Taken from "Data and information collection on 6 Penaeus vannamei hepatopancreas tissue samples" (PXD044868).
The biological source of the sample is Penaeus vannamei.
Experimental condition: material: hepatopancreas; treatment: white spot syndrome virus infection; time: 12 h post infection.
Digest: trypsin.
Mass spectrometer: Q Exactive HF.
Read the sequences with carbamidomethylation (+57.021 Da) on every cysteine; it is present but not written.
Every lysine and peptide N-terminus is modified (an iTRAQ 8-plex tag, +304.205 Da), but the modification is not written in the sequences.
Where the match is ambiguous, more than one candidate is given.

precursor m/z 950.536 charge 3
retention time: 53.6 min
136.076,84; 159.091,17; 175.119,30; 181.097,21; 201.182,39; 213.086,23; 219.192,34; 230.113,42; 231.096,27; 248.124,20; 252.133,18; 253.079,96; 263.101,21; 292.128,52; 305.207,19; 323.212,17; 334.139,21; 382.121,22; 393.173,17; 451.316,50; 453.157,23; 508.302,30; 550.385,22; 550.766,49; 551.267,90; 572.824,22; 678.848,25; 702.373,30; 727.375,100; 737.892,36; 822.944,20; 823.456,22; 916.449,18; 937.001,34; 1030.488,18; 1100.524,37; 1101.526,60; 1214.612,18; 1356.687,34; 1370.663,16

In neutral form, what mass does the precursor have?
Neutral mass = 3 × (m/z − 1.00728) = 2848.586 Da.

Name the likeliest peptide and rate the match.
KYDEVCALGLDLWQVK
How sure: confident, 99%

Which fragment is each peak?
451.32 is y1+ | 550.39 is y2+ | 508.30 is b3++ | 572.82 is b4++ | 702.37 is b6++ | 737.89 is b7++ | 822.94 is b9++ | 937.00 is b11++ | 136.08 is immonium Y | 159.09 is immonium W

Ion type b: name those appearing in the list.
b3, b4, b6, b7, b9 and b11.

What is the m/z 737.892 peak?
The signal at m/z 737.892 corresponds to b7++, namely the first 7 residues (KYDEVCA), charge 2+.

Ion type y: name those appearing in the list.
y1 and y2.

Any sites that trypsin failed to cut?
Missed cleavages: 1; C-terminal to K1.